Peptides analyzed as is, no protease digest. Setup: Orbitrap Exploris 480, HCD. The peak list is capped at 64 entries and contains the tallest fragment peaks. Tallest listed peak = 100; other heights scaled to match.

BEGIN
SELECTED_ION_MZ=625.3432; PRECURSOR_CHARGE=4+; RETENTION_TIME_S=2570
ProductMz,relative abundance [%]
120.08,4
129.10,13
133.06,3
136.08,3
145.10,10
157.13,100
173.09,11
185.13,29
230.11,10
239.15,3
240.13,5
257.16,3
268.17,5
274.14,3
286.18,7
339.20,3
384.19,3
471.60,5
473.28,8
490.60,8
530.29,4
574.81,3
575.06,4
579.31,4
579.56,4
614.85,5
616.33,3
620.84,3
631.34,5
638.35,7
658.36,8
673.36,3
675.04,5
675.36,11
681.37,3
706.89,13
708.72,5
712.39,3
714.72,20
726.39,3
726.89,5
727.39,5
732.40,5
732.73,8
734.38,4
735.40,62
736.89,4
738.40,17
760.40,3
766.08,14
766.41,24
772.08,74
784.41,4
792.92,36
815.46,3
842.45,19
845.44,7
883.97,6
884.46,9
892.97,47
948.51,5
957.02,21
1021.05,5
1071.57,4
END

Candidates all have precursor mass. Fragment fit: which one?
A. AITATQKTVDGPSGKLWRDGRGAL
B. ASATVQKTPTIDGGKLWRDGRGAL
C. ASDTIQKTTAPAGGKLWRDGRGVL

A, namely AITATQKTVDGPSGKLWRDGRGAL.

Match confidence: almost certain, 99%
Peak labels:
145.10 internal-TA-CO
157.13 a(2)
173.09 internal-TA
185.13 b(2)
230.11 internal-TQ
257.16 internal-QK
268.17 b(3)-H2O
274.14 internal-TAT
286.18 b(3)
339.20 b(4)-H2O
471.60 y(13)+++
473.28 y(5)
490.60 y(14)+++
579.31 y(22)++++
579.56 y(22)++++ M+1
614.85 y(11)++
620.84 precursor-H2O++++
638.35 y(18)+++
658.36 y(12)++
706.89 y(13)++
714.72 y(20)+++
726.89 y(14)-NH3++
727.39 y(7)-NH3
735.40 y(14)++
738.40 y(21)+++
766.08 b(22)+++
766.41 b(22)+++ M+1
772.08 y(22)+++
784.41 y(15)-NH3++
792.92 y(15)++
815.46 b(8)
842.45 y(16)++
883.97 y(17)-H2O++
884.46 y(17)-NH3++
892.97 y(17)++
948.51 y(18)-NH3++
957.02 y(18)++
1021.05 y(19)++
1071.57 y(20)++